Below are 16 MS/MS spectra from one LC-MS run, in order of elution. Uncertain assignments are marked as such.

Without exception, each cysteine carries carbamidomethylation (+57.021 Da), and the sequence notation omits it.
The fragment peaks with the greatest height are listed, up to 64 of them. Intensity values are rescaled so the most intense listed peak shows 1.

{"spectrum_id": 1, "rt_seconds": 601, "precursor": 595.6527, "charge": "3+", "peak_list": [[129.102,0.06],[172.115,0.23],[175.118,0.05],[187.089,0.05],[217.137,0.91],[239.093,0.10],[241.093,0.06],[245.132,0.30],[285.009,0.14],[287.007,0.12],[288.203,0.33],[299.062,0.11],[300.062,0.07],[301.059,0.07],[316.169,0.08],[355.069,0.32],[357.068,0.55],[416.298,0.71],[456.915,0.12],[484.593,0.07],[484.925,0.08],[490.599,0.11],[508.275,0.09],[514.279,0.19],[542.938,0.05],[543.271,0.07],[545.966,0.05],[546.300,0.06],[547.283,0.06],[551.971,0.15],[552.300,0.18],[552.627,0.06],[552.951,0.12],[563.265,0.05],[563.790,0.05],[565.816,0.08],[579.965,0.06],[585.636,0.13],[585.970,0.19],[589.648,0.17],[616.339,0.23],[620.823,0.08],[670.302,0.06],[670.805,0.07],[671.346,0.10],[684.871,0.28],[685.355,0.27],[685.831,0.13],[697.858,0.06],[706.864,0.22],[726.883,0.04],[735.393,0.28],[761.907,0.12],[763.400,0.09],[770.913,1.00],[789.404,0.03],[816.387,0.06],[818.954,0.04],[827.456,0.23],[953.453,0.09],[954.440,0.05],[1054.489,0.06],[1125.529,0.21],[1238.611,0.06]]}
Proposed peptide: no confident match
Neutral mass: 1783.936 Da

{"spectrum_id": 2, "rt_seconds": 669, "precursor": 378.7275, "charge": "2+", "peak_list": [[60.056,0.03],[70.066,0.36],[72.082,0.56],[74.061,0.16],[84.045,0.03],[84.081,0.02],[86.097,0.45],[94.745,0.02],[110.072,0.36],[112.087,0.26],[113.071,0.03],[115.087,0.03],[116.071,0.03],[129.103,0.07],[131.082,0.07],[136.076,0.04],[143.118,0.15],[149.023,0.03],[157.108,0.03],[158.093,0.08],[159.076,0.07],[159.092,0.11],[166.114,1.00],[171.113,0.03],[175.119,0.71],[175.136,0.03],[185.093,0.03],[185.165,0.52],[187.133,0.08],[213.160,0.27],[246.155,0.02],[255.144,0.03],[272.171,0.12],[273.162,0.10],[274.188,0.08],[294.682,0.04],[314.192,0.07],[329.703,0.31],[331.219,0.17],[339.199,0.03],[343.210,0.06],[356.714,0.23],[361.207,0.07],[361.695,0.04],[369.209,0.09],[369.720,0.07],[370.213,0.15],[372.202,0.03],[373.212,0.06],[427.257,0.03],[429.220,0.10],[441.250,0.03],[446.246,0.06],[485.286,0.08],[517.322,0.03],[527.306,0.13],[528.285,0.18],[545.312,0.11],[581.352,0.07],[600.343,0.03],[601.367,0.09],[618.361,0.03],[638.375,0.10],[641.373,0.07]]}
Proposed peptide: SALPGRR - about even, 55%
Neutral mass: 755.440 Da
Fragment ions: 70.066: imm(P); 86.097: imm(L/I); 112.087: imm(R-NH3); 131.082: a_2; 157.108: y_1-H2O; 158.093: y_1-NH3; 159.076: b_2; 175.119: y_1; 314.192: y_2-NH3; 331.219: y_2; 339.199: internal ALPG; 369.209: b_4; 369.720: parent-H2O++; 370.213: parent-NH3++; 485.286: y_4; 581.352: y_5-NH3

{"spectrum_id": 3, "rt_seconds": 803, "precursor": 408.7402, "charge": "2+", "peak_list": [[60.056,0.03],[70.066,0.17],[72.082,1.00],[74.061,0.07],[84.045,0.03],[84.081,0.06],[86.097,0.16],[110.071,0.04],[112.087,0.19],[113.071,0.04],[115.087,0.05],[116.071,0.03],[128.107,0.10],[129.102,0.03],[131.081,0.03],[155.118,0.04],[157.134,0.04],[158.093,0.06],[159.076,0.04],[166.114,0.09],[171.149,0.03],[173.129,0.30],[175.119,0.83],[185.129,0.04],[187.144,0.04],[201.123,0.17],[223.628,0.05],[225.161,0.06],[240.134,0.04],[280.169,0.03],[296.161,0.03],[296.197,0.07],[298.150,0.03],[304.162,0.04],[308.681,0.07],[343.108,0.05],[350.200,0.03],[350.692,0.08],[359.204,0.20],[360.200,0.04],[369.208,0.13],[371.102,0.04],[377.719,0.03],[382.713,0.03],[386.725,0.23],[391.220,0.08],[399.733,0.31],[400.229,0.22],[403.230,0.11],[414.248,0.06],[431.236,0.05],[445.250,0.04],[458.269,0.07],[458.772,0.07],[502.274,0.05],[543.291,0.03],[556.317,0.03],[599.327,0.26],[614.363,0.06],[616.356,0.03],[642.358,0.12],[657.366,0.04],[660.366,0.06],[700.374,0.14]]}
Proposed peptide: VTRGEVR - about even, 40%
Neutral mass: 815.466 Da
Fragment ions: 72.082: imm(V); 74.061: imm(T); 84.045: imm(E-H2O); 112.087: imm(R-NH3); 158.093: y_1-NH3; 173.129: a_2; 175.119: y_1; 201.123: b_2; 308.681: y_5++; 350.200: y_6-H2O++; 350.692: y_6-NH3++; 359.204: y_6++; 399.733: parent-H2O++; 400.229: parent-NH3++; 403.230: y_3; 414.248: b_4; 543.291: b_5; 599.327: y_5-NH3; 614.363: a_6; 616.356: y_5; 642.358: b_6; 700.374: y_6-NH3

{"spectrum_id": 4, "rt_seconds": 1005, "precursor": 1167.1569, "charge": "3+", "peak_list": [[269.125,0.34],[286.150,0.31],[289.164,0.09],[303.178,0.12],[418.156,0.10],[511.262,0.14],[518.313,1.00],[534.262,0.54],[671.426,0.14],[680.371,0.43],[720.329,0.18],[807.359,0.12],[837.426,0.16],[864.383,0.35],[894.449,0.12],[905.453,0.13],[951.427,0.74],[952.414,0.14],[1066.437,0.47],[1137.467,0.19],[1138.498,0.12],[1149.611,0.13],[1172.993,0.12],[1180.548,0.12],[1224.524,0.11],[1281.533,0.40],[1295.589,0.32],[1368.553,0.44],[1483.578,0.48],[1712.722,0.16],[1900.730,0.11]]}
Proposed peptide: unknown
Neutral mass: 3498.449 Da

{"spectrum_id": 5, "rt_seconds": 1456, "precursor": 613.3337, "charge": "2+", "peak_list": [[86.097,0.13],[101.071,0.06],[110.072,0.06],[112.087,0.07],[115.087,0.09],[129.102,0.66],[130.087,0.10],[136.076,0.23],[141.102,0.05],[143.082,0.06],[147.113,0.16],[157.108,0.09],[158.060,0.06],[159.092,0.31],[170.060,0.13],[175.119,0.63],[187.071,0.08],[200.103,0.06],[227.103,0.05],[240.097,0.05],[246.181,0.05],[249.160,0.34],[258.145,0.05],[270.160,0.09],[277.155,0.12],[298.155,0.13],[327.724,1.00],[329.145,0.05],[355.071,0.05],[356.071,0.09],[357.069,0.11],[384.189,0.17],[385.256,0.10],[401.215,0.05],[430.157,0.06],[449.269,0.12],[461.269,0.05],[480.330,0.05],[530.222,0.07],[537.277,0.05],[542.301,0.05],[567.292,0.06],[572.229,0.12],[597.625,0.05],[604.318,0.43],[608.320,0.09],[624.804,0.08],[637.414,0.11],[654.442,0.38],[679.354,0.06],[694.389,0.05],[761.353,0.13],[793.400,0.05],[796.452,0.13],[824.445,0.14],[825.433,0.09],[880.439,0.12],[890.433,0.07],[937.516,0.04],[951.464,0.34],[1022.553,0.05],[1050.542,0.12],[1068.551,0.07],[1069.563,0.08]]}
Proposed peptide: AAGEGADPLLRR - about even, 60%
Neutral mass: 1224.653 Da
Fragment ions: 86.097: imm(L/I); 112.087: imm(R-NH3); 115.087: a_2; 143.082: b_2; 157.108: y_1-H2O; 175.119: y_1; 200.103: b_3; 329.145: b_4; 449.269: y_8++; 480.330: internal PLLR; 542.301: y_10++; 572.229: b_7; 637.414: y_5-NH3; 654.442: y_5
Probably mixed in: YIASNAAYGAAR/2 at m/z 614.31, with 277.155: b_2; 537.277: y_5; 608.320: y_6; 679.354: y_7; 793.400: y_8; 951.464: y_10

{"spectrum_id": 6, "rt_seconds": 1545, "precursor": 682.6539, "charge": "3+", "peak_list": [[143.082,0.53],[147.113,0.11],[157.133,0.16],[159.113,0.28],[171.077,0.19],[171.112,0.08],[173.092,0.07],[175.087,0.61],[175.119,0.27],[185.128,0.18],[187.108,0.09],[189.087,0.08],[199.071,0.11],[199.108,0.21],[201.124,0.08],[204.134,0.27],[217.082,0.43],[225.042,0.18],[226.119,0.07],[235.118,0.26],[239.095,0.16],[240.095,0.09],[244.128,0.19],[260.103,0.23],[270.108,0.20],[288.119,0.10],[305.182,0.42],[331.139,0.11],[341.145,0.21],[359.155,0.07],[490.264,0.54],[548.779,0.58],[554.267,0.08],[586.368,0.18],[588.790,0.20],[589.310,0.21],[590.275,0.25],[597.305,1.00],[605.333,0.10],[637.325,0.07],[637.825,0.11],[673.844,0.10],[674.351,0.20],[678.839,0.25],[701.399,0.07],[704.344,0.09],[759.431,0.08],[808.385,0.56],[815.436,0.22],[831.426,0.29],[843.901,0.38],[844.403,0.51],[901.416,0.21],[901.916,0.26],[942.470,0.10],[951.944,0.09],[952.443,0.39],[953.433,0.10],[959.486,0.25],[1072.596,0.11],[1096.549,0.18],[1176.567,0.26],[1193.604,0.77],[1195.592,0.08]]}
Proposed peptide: none found
Neutral mass: 2044.940 Da

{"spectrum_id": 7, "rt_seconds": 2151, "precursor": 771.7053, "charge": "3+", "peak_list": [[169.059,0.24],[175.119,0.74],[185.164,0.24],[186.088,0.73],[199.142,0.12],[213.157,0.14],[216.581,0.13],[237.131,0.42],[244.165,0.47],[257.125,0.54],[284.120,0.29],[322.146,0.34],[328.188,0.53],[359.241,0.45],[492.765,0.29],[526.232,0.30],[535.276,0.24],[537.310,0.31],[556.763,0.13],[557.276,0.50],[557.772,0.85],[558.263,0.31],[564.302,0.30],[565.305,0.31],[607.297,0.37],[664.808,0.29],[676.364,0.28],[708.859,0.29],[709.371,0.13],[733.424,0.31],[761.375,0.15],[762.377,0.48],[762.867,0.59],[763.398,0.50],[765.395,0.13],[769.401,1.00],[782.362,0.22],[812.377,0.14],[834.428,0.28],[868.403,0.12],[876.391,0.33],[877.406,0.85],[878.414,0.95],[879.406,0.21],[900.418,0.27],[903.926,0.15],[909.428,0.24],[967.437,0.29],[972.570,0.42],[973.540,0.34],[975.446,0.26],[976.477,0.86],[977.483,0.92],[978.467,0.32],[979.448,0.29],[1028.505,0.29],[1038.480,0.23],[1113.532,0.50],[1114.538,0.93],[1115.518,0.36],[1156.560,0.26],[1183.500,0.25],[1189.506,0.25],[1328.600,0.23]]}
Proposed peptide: unknown
Neutral mass: 2312.094 Da

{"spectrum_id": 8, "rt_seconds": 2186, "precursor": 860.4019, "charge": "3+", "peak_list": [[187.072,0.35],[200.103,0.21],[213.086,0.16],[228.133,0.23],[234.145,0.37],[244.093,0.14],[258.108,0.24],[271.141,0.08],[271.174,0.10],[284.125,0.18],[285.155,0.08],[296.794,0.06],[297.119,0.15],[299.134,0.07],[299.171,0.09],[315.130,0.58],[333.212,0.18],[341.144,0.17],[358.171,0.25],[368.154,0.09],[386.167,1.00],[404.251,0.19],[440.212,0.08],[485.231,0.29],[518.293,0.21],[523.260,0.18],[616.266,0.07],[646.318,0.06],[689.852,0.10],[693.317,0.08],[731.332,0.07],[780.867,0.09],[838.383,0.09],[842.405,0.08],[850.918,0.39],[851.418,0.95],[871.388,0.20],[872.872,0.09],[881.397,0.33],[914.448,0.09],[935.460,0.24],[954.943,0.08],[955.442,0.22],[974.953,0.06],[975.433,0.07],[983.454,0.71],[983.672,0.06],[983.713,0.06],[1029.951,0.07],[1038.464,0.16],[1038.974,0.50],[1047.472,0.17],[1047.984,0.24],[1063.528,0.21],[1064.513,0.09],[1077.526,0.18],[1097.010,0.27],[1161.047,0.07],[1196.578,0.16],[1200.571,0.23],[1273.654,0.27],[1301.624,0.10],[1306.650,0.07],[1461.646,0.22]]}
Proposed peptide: no peptide assigned
Neutral mass: 2578.184 Da

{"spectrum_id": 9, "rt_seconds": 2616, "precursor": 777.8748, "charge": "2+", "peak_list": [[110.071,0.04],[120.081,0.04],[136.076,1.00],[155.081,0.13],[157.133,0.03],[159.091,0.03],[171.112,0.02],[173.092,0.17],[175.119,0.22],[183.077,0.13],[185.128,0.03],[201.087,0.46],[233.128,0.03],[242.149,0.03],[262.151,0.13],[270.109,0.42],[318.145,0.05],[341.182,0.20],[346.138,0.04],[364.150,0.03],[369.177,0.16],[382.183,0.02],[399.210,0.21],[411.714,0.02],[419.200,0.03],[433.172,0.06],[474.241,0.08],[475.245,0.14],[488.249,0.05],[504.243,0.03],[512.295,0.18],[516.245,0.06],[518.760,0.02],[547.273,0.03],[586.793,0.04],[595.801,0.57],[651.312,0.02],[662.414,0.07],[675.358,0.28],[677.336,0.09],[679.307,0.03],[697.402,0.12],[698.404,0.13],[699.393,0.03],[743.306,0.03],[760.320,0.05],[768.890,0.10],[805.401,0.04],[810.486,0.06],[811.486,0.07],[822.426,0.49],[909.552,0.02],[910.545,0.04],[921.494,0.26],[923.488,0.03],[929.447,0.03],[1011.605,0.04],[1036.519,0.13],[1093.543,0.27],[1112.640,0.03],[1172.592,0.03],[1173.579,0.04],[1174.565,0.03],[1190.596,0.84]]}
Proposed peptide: none found
Neutral mass: 1553.735 Da

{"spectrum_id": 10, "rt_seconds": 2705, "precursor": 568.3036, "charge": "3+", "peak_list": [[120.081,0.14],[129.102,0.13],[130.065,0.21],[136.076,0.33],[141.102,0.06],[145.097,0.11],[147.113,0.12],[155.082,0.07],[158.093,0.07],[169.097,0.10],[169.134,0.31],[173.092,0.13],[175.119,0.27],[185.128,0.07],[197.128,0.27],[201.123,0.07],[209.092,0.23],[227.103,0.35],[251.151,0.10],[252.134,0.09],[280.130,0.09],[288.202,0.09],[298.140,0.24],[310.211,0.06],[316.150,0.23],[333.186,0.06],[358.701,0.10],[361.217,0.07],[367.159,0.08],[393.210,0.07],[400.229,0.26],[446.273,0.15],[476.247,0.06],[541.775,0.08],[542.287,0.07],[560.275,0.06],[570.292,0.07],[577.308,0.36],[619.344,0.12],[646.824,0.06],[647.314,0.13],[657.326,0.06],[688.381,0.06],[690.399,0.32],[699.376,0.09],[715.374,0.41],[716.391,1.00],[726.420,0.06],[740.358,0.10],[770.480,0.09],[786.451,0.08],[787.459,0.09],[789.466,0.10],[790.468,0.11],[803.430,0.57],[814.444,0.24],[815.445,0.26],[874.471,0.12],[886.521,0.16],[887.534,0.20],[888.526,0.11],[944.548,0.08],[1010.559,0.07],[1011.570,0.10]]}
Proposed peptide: no peptide assigned
Neutral mass: 1701.889 Da
Several fragments fit a peptide of similar m/z: LRQTSEVPVIMLTGR/3 at m/z 567.32, with 175.119: y_1; 333.186: y_3; 446.273: y_4; 690.399: y_6; 715.374: b_6; 789.466: y_7; 814.444: b_7; 886.521: y_8; 1010.559: b_9

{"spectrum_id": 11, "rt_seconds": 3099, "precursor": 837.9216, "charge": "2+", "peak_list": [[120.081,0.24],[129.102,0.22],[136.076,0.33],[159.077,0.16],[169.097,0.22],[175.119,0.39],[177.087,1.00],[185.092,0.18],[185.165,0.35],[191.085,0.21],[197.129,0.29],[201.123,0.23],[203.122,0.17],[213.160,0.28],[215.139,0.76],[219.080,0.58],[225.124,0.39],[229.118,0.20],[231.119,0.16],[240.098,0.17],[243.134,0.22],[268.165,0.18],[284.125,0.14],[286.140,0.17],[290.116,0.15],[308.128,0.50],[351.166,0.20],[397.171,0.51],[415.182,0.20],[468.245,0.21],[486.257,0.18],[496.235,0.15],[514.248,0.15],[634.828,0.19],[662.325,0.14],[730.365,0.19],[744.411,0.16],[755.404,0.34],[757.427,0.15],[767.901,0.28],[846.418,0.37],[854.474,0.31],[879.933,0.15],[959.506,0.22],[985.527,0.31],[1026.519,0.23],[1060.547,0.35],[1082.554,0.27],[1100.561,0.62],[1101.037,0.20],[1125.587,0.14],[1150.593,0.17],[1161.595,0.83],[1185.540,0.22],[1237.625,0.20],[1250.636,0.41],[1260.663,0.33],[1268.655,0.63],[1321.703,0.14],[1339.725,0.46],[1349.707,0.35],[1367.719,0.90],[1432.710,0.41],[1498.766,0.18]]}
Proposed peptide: unknown
Neutral mass: 1673.829 Da

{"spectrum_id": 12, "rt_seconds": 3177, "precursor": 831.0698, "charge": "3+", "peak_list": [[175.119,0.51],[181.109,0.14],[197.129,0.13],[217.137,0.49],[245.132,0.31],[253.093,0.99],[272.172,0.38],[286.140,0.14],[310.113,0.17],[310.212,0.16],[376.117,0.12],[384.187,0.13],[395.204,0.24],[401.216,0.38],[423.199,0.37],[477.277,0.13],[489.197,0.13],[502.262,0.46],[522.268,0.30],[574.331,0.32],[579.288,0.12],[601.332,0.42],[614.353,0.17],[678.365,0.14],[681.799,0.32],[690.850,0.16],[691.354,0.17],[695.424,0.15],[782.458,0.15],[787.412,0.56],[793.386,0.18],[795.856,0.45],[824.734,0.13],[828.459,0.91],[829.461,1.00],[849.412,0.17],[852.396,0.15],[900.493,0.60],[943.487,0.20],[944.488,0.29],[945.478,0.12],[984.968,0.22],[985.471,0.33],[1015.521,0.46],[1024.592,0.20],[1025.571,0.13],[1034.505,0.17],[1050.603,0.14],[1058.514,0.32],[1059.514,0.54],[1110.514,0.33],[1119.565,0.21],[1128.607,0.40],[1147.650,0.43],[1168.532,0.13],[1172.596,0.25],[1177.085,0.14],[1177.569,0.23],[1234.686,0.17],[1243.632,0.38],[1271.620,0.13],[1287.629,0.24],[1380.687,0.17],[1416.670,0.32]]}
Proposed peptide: unidentified
Neutral mass: 2490.188 Da

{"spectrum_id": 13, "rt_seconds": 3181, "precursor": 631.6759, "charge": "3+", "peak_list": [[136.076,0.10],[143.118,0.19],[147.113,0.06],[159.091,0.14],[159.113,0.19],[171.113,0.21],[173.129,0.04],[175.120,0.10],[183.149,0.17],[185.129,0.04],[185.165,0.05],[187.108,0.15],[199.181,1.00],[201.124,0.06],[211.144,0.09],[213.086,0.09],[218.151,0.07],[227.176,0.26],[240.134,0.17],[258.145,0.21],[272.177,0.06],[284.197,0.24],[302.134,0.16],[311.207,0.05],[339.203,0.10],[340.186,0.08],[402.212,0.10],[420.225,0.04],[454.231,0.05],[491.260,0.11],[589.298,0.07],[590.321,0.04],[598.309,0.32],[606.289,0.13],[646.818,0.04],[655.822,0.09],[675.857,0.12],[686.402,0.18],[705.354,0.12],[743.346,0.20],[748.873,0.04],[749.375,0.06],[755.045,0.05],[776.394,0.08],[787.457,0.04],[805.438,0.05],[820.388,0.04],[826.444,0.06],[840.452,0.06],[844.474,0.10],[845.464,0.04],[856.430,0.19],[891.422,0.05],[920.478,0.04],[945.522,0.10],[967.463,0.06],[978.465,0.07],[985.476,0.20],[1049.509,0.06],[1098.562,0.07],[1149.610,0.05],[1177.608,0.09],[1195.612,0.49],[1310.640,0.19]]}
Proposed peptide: no confident match
Neutral mass: 1892.006 Da

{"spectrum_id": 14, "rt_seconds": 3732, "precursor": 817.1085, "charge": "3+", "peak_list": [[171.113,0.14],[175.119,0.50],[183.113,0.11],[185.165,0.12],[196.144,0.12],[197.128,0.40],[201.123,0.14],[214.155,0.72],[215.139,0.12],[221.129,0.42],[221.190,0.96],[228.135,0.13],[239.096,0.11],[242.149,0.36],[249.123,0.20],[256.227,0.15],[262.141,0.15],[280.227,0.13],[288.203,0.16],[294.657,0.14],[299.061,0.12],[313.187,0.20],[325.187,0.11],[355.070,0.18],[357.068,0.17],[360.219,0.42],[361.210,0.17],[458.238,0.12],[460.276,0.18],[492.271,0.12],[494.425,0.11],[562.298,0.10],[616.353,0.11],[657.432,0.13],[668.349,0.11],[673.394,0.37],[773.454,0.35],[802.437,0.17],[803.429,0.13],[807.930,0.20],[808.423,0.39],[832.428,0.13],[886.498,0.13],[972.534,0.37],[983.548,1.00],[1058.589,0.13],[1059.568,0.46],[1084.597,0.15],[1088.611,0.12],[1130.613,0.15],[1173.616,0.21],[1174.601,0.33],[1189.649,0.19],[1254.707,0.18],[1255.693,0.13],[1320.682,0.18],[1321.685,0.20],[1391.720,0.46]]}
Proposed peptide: unassigned
Neutral mass: 2448.304 Da
Several fragments fit a peptide of similar m/z: QIAFNSGLEGGVVVDK/2 at m/z 816.93, with 242.149: b_2; 262.141: y_2; 313.187: b_3; 361.210: y_3; 460.276: y_4; 972.534: y_10; 1059.568: y_11; 1173.616: y_12; 1320.682: y_13; 1391.720: y_14

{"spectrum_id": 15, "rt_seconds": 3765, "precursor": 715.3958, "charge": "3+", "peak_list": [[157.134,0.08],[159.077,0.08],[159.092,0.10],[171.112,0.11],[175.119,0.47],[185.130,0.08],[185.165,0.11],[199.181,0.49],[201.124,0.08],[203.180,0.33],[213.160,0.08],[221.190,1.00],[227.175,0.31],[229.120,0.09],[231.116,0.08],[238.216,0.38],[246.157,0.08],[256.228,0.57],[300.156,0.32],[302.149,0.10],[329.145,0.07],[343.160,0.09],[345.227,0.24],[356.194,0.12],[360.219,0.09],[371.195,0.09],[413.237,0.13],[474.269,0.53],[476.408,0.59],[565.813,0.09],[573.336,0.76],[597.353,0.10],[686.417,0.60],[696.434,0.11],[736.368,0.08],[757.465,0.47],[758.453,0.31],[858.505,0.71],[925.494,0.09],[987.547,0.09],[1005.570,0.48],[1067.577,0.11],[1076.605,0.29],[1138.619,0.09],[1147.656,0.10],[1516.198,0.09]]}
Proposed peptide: unknown
Neutral mass: 2143.166 Da
Several fragments fit a peptide of similar m/z: ILADLAVNDAAAFTALVEVAR/3 at m/z 715.07, with 175.119: y_1; 227.175: b_2; 246.157: y_2; 345.227: y_3; 413.237: b_4; 474.269: y_4; 573.336: y_5; 686.417: y_6; 858.505: y_8; 925.494: b_9; 1005.570: y_9; 1067.577: b_11; 1076.605: y_10

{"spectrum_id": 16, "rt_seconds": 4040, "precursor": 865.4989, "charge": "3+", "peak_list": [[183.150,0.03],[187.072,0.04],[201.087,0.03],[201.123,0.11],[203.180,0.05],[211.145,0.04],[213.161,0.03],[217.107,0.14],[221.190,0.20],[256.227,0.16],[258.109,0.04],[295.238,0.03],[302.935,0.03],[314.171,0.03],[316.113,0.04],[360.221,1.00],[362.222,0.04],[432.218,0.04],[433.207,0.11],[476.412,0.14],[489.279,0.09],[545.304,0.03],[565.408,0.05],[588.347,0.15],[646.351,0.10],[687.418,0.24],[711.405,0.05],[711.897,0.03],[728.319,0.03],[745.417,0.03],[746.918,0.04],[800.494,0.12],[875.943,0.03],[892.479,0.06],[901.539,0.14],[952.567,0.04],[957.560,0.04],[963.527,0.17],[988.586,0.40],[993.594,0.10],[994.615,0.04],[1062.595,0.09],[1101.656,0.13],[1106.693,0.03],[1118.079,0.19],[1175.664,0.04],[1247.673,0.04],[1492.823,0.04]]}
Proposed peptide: none found
Neutral mass: 2593.475 Da

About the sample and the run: organism=Frankia alni ACN14a. Conditions of this sample: strain: ACN14a. The peptides come from proteins digested with trypsin. Tandem mass spectra were obtained on Q Exactive.